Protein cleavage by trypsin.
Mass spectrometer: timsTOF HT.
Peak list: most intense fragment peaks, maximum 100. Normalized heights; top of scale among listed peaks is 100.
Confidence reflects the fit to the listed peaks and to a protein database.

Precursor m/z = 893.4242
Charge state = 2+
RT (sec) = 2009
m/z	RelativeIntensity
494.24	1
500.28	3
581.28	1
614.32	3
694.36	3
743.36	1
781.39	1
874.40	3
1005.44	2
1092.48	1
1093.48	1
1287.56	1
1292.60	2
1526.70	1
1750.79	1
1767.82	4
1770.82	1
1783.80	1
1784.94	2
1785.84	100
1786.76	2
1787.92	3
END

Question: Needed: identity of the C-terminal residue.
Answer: Lysine (K)

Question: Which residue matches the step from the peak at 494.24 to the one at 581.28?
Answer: Observed 87.04, residue mass 87.03, matched to serine (S).

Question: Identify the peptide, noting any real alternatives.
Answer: KMAYSLSMMENPQQK (confident, 99%)

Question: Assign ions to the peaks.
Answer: 494.24 (b(4)+) | 500.28 (y(4)+) | 581.28 (b(5)+) | 614.32 (y(5)+) | 694.36 (b(6)+) | 781.39 (b(7)+) | 874.40 (y(7)+) | 1005.44 (y(8)+) | 1092.48 (y(9)+) | 1093.48 (y(9)+ isotope) | 1292.60 (y(11)+) | 1526.70 (y(13)+) | 1785.84 (precursor+)

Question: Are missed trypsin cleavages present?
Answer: Cleavage did not occur after K1; the total is 1.